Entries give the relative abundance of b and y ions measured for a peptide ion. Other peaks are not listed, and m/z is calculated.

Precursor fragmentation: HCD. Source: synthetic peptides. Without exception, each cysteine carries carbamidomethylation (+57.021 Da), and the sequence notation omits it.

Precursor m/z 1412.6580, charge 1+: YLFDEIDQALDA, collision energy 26
277.155 | 14.00 (b2); 539.250 | 25.00 (b4); 668.293 | 68.99 (b5); 781.377 | 37.99 (b6); 896.404 | 41.99 (b7); 1024.462 | 41.99 (b8);
1095.499 | 100.00 (b9); 1208.583 | 13.00 (b10); 1323.610 | 21.00 (b11)

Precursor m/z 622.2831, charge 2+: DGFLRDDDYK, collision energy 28
147.113 | 21.00 (y1); 310.176 | 77.00 (y2); 320.124 | 3.00 (b3); 425.203 | 6.00 (y3); 536.259 | 1.00 (y8 2+); 540.230 | 4.00 (y4);
564.770 | 36.01 (y9 2+); 589.309 | 3.00 (b5); 655.257 | 1.00 (y5); 704.336 | 7.00 (b6); 811.358 | 2.00 (y6); 819.363 | 24.00 (b7);
924.442 | 2.00 (y7); 934.390 | 100.00 (b8); 1097.453 | 18.01 (b9)

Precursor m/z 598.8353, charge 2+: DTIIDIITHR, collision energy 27
175.119 | 7.89 (y1); 217.082 | 19.74 (b2); 330.166 | 38.16 (b3); 377.714 | 3.95 (y6 2+); 413.226 | 23.68 (y3); 434.256 | 26.32 (y7 2+);
443.250 | 10.53 (b4); 490.798 | 32.89 (y8 2+); 526.310 | 32.89 (y4); 541.322 | 9.21 (y9 2+); 558.277 | 14.48 (b5); 639.394 | 28.96 (y5);
671.361 | 7.89 (b6); 754.421 | 100.00 (y6); 867.505 | 77.64 (y7); 980.589 | 10.53 (y8)

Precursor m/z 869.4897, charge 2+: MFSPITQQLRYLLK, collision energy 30
147.113 | 29.00 (y1); 260.197 | 20.00 (y2); 279.116 | 24.00 (b2); 366.148 | 17.00 (b3); 683.353 | 9.00 (b11 2+); 686.919 | 100.00 (y11 2+);
730.435 | 75.98 (y12 2+); 803.969 | 9.00 (y13 2+); 805.529 | 11.00 (y6); 933.588 | 15.00 (y7); 1061.647 | 16.00 (y8); 1162.694 | 32.01 (y9);
1202.635 | 8.00 (b10); 1372.831 | 31.01 (y11); 1459.863 | 17.00 (y12); 1478.782 | 14.00 (b12); 1591.866 | 14.00 (b13)

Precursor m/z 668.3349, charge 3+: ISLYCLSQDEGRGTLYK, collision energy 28
147.113 | 8.00 (y1); 201.123 | 29.00 (b2); 310.176 | 10.00 (y2); 314.207 | 6.00 (b3); 397.730 | 2.00 (y7 2+); 423.260 | 2.00 (y3);
462.251 | 3.00 (y8 2+); 477.271 | 2.00 (b4); 519.764 | 2.00 (y9 2+); 581.329 | 2.00 (y5); 583.794 | 5.00 (y10 2+); 627.310 | 30.00 (y11 2+);
637.301 | 2.00 (b5); 683.852 | 37.99 (y12 2+); 763.867 | 91.02 (y13 2+); 794.452 | 4.00 (y7); 845.399 | 100.00 (y14 2+); 901.941 | 58.01 (y15 2+);
923.495 | 7.00 (y8); 945.457 | 77.98 (y16 2+); 1038.521 | 7.00 (y9); 1166.580 | 2.00 (y10); 1253.612 | 9.00 (y11); 1366.696 | 3.00 (y12)

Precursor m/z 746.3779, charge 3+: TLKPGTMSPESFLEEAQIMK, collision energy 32
147.113 | 26.00 (y1); 215.139 | 25.00 (b2); 278.153 | 37.99 (y2); 343.234 | 6.00 (b3); 391.237 | 29.00 (y3); 408.718 | 5.00 (b8 2+);
457.244 | 2.00 (b9 2+); 481.255 | 3.00 (y8 2+); 519.296 | 18.01 (y4); 521.766 | 2.00 (b10 2+); 565.282 | 3.00 (b11 2+); 590.333 | 38.99 (y5);
598.356 | 5.00 (b6); 638.816 | 1.00 (b12 2+); 695.358 | 1.00 (b13 2+); 711.353 | 16.00 (y12 2+); 719.376 | 50.00 (y6); 729.396 | 13.00 (b7);
754.869 | 1.00 (y13 2+); 816.428 | 34.01 (b8); 848.418 | 100.00 (y7); 947.950 | 3.00 (y17 2+); 961.502 | 56.98 (y8); 1011.997 | 4.00 (y18 2+);
1042.524 | 10.00 (b10); 1108.571 | 15.00 (y9); 1129.556 | 10.00 (b11); 1195.603 | 23.00 (y10); 1276.624 | 11.00 (b12); 1324.645 | 6.00 (y11);
1389.708 | 2.00 (b13); 1421.698 | 7.00 (y12); 1508.730 | 2.00 (y13)

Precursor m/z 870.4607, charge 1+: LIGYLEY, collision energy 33
182.081 | 9.00 (y1); 227.175 | 77.00 (b2); 284.197 | 100.00 (b3); 311.124 | 17.00 (y2); 424.208 | 10.00 (y3); 447.260 | 79.00 (b4);
560.344 | 8.00 (b5); 587.271 | 3.00 (y4)

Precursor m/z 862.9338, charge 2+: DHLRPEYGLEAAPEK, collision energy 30
147.113 | 11.00 (y1); 253.093 | 5.00 (b2); 276.155 | 6.00 (y2); 366.177 | 4.00 (b3); 373.208 | 100.00 (y3); 444.245 | 13.00 (y4);
484.733 | 4.00 (b8 2+); 515.282 | 10.00 (y5); 522.278 | 7.00 (b4); 541.275 | 5.00 (b9 2+); 605.796 | 27.00 (b10 2+); 619.331 | 2.00 (b5);
641.315 | 27.00 (b11 2+); 644.325 | 3.00 (y6); 676.833 | 9.00 (b12 2+); 725.360 | 1.00 (b13 2+); 736.891 | 2.00 (y13 2+); 748.374 | 5.00 (b6);
789.881 | 3.00 (b14 2+); 805.420 | 46.00 (y14 2+); 814.430 | 2.00 (y8); 911.437 | 1.00 (b7); 968.458 | 3.00 (b8); 977.494 | 2.00 (y9);
1081.542 | 4.00 (b9); 1203.589 | 5.00 (y11); 1210.585 | 10.00 (b10); 1281.622 | 8.00 (b11); 1352.659 | 33.01 (b12)

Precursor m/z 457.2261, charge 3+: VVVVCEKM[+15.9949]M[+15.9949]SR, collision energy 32
175.119 | 11.58 (y1); 199.144 | 100.00 (b2); 262.151 | 5.26 (y2); 298.213 | 6.32 (b3); 342.662 | 3.16 (y5 2+); 407.183 | 2.11 (y6 2+);
409.186 | 6.32 (y3); 487.199 | 70.51 (y7 2+); 536.733 | 63.13 (y8 2+); 554.764 | 51.56 (b9 2+); 556.222 | 12.63 (y4); 586.267 | 72.61 (y9 2+);
635.801 | 17.90 (y10 2+); 684.317 | 13.68 (y5); 813.359 | 12.63 (y6); 973.390 | 24.21 (y7); 1072.458 | 5.26 (y8)

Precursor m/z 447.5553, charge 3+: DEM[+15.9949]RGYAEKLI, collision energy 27
132.102 | 52.98 (y1); 245.077 | 40.99 (b2); 245.186 | 31.01 (y2); 274.610 | 6.00 (b4 2+); 287.184 | 18.99 (y5 2+); 303.121 | 8.00 (b5 2+);
368.716 | 3.00 (y6 2+); 373.281 | 26.00 (y3); 384.653 | 7.00 (b6 2+); 392.112 | 3.00 (b3); 397.226 | 1.00 (y7 2+); 420.171 | 2.00 (b7 2+);
475.277 | 23.00 (y8 2+); 484.693 | 2.00 (b8 2+); 502.324 | 41.99 (y4); 548.795 | 100.00 (y9 2+); 573.361 | 71.00 (y5); 605.235 | 16.00 (b5);
613.316 | 15.00 (y10 2+); 736.424 | 8.00 (y6); 768.298 | 16.00 (b6); 793.445 | 3.00 (y7); 839.335 | 6.00 (b7); 968.378 | 11.00 (b8)